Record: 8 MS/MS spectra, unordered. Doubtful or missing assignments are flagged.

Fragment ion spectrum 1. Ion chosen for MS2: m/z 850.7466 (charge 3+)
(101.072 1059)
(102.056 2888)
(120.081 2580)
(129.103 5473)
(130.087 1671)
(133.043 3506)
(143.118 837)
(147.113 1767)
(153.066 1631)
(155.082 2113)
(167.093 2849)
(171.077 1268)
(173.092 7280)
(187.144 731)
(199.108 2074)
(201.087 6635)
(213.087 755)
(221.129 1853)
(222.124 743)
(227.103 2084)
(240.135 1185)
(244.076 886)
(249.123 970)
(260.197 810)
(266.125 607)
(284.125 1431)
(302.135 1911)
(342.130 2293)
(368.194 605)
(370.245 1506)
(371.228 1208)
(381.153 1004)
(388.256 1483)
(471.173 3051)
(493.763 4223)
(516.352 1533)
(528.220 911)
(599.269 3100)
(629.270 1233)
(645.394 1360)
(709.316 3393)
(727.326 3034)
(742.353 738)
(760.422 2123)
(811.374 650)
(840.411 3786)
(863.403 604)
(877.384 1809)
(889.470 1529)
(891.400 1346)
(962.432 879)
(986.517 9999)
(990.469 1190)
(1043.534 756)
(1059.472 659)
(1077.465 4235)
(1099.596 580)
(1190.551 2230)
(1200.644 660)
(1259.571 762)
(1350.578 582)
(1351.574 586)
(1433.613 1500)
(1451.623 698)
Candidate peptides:
  AETFTFH(cam)ADIC(cam)TLPEDEKQIK (leaning, 70%)
What each peak is:
m/z 101.072: immonium Q
m/z 102.056: immonium E
m/z 120.081: immonium F
m/z 129.103: y1-18
m/z 130.087: y1-17
m/z 133.043: immonium C(cam)
m/z 147.113: y1
m/z 173.092: a2
m/z 199.108: int. PE-28
m/z 201.087: b2
m/z 221.129: int. TF-28
m/z 227.103: int. PE
m/z 249.123: int. TF
m/z 260.197: y2
m/z 266.125: int. H(cam)A
m/z 284.125: b3-18
m/z 302.135: b3
m/z 342.130: int. PED
m/z 370.245: y3-18
m/z 371.228: y3-17
m/z 381.153: int. H(cam)AD
m/z 388.256: y3
m/z 471.173: int. PEDE
m/z 493.763: y8^2
m/z 516.352: y4
m/z 528.220: int. FH(cam)AD
m/z 599.269: int. PEDEK
m/z 645.394: y5
m/z 727.326: int. PEDEKQ
m/z 760.422: y6
m/z 863.403: a7
m/z 889.470: y7
m/z 891.400: b7
m/z 962.432: b8
m/z 986.517: y8
m/z 1077.465: b9
m/z 1099.596: y9
m/z 1190.551: b10
m/z 1200.644: y10
m/z 1350.578: b11
m/z 1351.574: b11+i
m/z 1433.613: b12-18
m/z 1451.623: b12

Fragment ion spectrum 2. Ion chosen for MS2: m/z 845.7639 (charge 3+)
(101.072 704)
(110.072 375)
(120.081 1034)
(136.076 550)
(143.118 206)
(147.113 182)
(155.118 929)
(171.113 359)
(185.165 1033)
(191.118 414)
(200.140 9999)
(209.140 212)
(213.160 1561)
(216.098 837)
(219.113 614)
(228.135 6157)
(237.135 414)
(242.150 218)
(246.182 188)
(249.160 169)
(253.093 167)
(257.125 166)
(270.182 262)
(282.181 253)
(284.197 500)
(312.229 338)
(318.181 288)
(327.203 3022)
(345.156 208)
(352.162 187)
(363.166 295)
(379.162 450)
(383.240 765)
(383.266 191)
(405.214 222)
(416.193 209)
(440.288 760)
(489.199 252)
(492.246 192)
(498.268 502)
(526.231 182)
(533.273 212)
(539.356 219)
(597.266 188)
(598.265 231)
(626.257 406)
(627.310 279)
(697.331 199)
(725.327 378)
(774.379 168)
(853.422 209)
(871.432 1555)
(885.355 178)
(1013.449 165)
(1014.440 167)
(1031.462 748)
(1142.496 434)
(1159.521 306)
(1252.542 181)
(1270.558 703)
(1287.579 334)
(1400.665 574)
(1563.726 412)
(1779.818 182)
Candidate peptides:
  (cam)-GLVLVAFSQYLQQC(cam)PFEDHVK (leaning, 75%)
What each peak is:
m/z 101.072: immonium Q
m/z 110.072: immonium H
m/z 120.081: immonium F
m/z 136.076: immonium Y
m/z 143.118: int. VA-28
m/z 147.113: y1
m/z 171.113: int. VA
m/z 185.165: int. LV-28
m/z 191.118: int. AF-28
m/z 200.140: a2
m/z 209.140: int. HV-28
m/z 213.160: int. LV
m/z 216.098: int. SQ
m/z 219.113: int. AF
m/z 228.135: b2
m/z 237.135: int. HV
m/z 242.150: int. LQ
m/z 246.182: y2
m/z 253.093: int. DH
m/z 257.125: int. QQ
m/z 284.197: int. LVA
m/z 312.229: int. VLV
m/z 318.181: int. VAF
m/z 327.203: b3
m/z 345.156: int. FSQ-18
m/z 352.162: int. DHV
m/z 363.166: int. FSQ
m/z 379.162: int. SQY
m/z 383.240: y3
m/z 383.266: int. VLVA
m/z 405.214: int. QYL
m/z 440.288: b4
m/z 489.199: int. PFED
m/z 492.246: int. SQYL
m/z 498.268: y4
m/z 526.231: int. FSQY
m/z 533.273: int. QYLQ
m/z 539.356: b5
m/z 626.257: int. PFEDH
m/z 627.310: y5
m/z 725.327: int. PFEDHV
m/z 774.379: y6
m/z 853.422: y7-18
m/z 871.432: y7
m/z 1013.449: y8-18
m/z 1014.440: y8-17
m/z 1031.462: y8
m/z 1142.496: y9-17
m/z 1159.521: y9
m/z 1270.558: y10-17
m/z 1287.579: y10
m/z 1400.665: y11
m/z 1563.726: y12

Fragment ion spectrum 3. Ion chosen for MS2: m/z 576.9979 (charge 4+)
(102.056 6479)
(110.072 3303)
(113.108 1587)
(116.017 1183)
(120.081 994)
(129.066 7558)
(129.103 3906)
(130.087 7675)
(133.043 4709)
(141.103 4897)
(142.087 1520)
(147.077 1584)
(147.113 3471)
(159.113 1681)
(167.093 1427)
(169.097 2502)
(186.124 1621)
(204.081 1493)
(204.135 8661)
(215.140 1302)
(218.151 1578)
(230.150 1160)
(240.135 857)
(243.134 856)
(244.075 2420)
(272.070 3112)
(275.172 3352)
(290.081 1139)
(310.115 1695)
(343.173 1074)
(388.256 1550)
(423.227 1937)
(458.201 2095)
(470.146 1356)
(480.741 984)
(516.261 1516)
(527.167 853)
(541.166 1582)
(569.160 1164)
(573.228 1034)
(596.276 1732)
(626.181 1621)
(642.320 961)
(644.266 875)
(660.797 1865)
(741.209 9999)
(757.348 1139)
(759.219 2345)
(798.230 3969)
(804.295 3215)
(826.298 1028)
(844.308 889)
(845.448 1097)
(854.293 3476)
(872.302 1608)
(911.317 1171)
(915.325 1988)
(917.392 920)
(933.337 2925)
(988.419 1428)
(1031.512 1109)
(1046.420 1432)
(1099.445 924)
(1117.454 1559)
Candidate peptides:
  EC(cam)C(cam)HGDLLEC(cam)ADD(cam)RADLAK (doubtful, 25%)
  EC(cam)C(cam)HGDLLEC(cam)ADDRAD(cam)LAK (doubtful, 25%)
  EC(cam)C(cam)HGDLLEC(cam)ADDRADLAK(cam) (doubtful, 10%)
Positional isomers that this scan does not fully resolve.
What each peak is (best match):
m/z 102.056: a1
m/z 110.072: immonium H
m/z 129.103: y1-18
m/z 130.087: y1-17
m/z 133.043: immonium C(cam)
m/z 147.113: y1
m/z 218.151: y2
m/z 272.070: b2-18
m/z 290.081: b2
m/z 310.115: int. HGD
m/z 343.173: int. RAD
m/z 423.227: y7^2
m/z 470.146: int. C(cam)HGD
m/z 480.741: y8^2
m/z 516.261: y9^2
m/z 569.160: b4-18
m/z 596.276: y10^2
m/z 626.181: b5-18
m/z 660.797: y11^2
m/z 741.209: b6-18
m/z 759.219: b6
m/z 844.308: a7
m/z 845.448: y7
m/z 854.293: b7-18
m/z 872.302: b7
m/z 1031.512: y9

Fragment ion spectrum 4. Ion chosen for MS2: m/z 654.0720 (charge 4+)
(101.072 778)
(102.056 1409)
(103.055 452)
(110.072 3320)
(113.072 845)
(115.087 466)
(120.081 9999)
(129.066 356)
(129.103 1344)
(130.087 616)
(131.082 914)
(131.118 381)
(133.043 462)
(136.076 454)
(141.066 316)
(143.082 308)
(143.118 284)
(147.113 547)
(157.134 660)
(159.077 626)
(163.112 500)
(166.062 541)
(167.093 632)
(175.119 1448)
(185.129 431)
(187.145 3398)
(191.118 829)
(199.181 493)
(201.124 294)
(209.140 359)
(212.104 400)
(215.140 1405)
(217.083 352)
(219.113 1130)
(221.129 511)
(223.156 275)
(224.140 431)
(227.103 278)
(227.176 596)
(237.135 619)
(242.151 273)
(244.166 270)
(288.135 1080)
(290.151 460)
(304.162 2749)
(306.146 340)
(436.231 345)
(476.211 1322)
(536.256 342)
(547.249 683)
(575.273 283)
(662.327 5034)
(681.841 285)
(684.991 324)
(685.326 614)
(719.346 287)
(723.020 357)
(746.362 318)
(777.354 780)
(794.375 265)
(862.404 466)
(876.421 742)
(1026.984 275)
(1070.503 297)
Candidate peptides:
  GTFAALSELHC(cam)DKLH(cam)VDPENFR (tentative, 60%)
  GTFAALSELH(cam)C(cam)DKLHVDPENFR (doubtful, 5%)
Positional isomers that this scan does not fully resolve.
What each peak is (best match):
m/z 102.056: immonium E
m/z 110.072: immonium H
m/z 115.087: int. AA-28
m/z 120.081: immonium F
m/z 131.082: a2
m/z 133.043: immonium C(cam)
m/z 141.066: b2-18
m/z 143.082: int. AA
m/z 157.134: int. AL-28
m/z 159.077: b2
m/z 175.119: y1
m/z 185.129: int. AL
m/z 191.118: int. FA-28
m/z 201.124: int. LS
m/z 217.083: int. SE
m/z 219.113: int. FA
m/z 227.103: int. PE
m/z 288.135: b3-18
m/z 290.151: int. FAA
m/z 306.146: b3
m/z 436.231: y3
m/z 575.273: y13^3
m/z 662.327: y5
m/z 684.991: y16^3
m/z 685.326: y16^3+i
m/z 746.362: y18^3
m/z 777.354: y6
m/z 862.404: y13^2
m/z 876.421: y7
m/z 1026.984: y16^2
m/z 1070.503: y8

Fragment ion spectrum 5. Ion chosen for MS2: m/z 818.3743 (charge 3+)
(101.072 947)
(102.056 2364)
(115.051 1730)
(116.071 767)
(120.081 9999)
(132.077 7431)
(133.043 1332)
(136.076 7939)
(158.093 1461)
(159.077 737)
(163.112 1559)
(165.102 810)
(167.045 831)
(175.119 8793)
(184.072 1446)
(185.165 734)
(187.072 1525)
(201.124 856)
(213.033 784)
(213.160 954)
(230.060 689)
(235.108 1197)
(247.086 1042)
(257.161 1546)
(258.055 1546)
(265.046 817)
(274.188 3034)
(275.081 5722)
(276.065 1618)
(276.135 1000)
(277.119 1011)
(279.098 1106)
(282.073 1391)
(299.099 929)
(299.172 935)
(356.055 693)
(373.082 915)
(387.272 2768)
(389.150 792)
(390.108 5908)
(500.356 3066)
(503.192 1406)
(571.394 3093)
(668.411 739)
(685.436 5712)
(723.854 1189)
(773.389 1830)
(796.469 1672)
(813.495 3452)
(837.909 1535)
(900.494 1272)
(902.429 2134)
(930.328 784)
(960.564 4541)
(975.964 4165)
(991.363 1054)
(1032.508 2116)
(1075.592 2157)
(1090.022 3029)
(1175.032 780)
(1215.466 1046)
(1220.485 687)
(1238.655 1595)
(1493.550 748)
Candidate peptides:
  NC(cam)DLFEEVGEYDFQNALIVR with a sodium ion in place of a proton (+21.982 Da) (unlocalised) (fairly confident, 90%)
What each peak is:
m/z 101.072: immonium Q
m/z 102.056: immonium E
m/z 120.081: immonium F
m/z 133.043: immonium C(cam)
m/z 136.076: immonium Y
m/z 158.093: y1-17
m/z 159.077: int. GE-28
m/z 175.119: y1
m/z 185.165: int. IV-28
m/z 187.072: int. GE
m/z 213.160: int. IV
m/z 247.086: a2
m/z 257.161: y2-17
m/z 258.055: b2-17
m/z 274.188: y2
m/z 275.081: b2
m/z 276.065: int. C(cam)D
m/z 276.135: int. FQ
m/z 277.119: int. FE
m/z 279.098: int. YD
m/z 299.172: int. NAL
m/z 373.082: b3-17
m/z 387.272: y3
m/z 389.150: int. C(cam)DL
m/z 390.108: b3
m/z 500.356: y4
m/z 503.192: b4
m/z 571.394: y5
m/z 668.411: y6-17
m/z 685.436: y6
m/z 796.469: y7-17
m/z 813.495: y7
m/z 837.909: y14^2
m/z 902.429: y15^2
m/z 930.328: b7
m/z 960.564: y8
m/z 975.964: y16^2
m/z 1032.508: y17^2
m/z 1075.592: y9
m/z 1090.022: y18^2
m/z 1215.466: b10
m/z 1238.655: y10
m/z 1493.550: b12

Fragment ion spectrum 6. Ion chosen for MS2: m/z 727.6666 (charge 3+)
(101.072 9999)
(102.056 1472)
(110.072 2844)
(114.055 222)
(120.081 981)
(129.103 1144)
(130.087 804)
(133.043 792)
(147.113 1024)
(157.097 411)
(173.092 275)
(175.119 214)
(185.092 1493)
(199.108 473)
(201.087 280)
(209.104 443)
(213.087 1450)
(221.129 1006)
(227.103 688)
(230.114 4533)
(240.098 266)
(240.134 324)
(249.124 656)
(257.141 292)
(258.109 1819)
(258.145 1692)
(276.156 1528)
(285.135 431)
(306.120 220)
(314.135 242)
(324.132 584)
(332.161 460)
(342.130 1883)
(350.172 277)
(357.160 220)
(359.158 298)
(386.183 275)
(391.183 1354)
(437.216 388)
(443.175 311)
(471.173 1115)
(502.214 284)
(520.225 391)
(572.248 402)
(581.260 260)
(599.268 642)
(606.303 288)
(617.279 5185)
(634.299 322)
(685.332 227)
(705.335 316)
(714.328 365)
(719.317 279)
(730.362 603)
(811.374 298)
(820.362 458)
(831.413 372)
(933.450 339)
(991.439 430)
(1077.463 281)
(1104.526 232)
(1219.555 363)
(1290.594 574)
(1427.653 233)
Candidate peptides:
  (cam)-AETFTFHADIC(cam)TLPEDEK (leaning, 70%)
What each peak is:
m/z 101.072: a1
m/z 102.056: immonium E
m/z 110.072: immonium H
m/z 120.081: immonium F
m/z 129.103: y1-18
m/z 130.087: y1-17
m/z 133.043: immonium C(cam)
m/z 147.113: y1
m/z 199.108: int. PE-28
m/z 209.104: int. HA
m/z 221.129: int. TF-28
m/z 227.103: int. PE
m/z 230.114: a2
m/z 240.098: b2-18
m/z 249.124: int. TF
m/z 257.141: int. FH-28
m/z 258.109: b2
m/z 258.145: y2-18
m/z 276.156: y2
m/z 285.135: int. FH
m/z 324.132: int. HAD
m/z 332.161: int. TFT-18
m/z 342.130: int. PED
m/z 350.172: int. TFT
m/z 359.158: b3
m/z 386.183: int. TFH
m/z 391.183: y3
m/z 437.216: int. HADI
m/z 471.173: int. PEDE
m/z 502.214: y4-18
m/z 520.225: y4
m/z 599.268: y5-18
m/z 617.279: y5
m/z 714.328: y12^2
m/z 730.362: y6
m/z 831.413: y7
m/z 991.439: y8
m/z 1077.463: b9
m/z 1104.526: y9
m/z 1219.555: y10
m/z 1290.594: y11
m/z 1427.653: y12

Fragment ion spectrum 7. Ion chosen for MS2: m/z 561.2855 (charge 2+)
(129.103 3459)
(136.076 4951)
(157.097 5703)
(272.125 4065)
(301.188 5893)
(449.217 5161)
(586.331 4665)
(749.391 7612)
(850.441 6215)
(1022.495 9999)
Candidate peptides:
  VGDTYE(cam)RPK (tentative, 45%)
  VGDTYERPK(cam) (doubtful, 5%)
Positional isomers that this scan does not fully resolve.
What each peak is (best match):
m/z 129.103: a2
m/z 136.076: immonium Y
m/z 157.097: b2
m/z 272.125: b3
m/z 586.331: y4
m/z 749.391: y5
m/z 850.441: y6
m/z 1022.495: y8

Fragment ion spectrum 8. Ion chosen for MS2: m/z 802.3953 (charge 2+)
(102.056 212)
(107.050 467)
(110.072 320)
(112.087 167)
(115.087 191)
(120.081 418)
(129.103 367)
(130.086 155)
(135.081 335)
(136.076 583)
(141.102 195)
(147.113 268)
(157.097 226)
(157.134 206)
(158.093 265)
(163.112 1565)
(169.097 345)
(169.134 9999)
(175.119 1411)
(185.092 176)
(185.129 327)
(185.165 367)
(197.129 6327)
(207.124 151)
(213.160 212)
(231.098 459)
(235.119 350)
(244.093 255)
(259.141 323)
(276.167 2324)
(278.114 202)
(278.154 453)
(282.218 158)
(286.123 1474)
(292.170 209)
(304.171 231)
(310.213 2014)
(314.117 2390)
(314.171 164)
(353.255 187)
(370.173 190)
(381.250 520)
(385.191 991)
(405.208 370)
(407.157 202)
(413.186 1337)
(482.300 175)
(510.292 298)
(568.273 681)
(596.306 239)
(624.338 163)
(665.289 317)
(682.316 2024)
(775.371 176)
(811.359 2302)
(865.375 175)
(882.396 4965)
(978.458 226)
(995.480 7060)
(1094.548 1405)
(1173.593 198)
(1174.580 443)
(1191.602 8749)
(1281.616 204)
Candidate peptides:
  C(pyrocam)GLVPVLAENYETR (leaning, 70%)
What each peak is:
m/z 102.056: immonium E
m/z 112.087: immonium R-17
m/z 136.076: immonium Y
m/z 157.134: int. LA-28
m/z 158.093: y1-17
m/z 169.134: int. VP-28
m/z 175.119: y1
m/z 185.129: int. LA
m/z 185.165: int. LV-28
m/z 197.129: int. VP
m/z 213.160: int. LV
m/z 231.098: int. ET
m/z 244.093: int. EN
m/z 259.141: y2-17
m/z 276.167: y2
m/z 278.114: int. NY
m/z 286.123: a3
m/z 310.213: int. LVP
m/z 314.117: b3
m/z 314.171: int. LAE
m/z 381.250: int. PVLA
m/z 385.191: a4
m/z 405.208: y3
m/z 407.157: int. ENY
m/z 413.186: b4
m/z 510.292: int. PVLAE
m/z 568.273: y4
m/z 596.306: y10^2
m/z 624.338: int. PVLAEN
m/z 665.289: y5-17
m/z 682.316: y5
m/z 811.359: y6
m/z 865.375: y7-17
m/z 882.396: y7
m/z 978.458: y8-17
m/z 995.480: y8
m/z 1094.548: y9
m/z 1173.593: y10-18
m/z 1174.580: y10-17
m/z 1191.602: y10

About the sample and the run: Species: Equus caballus. Protease used: trypsin. Data were collected on Q Exactive.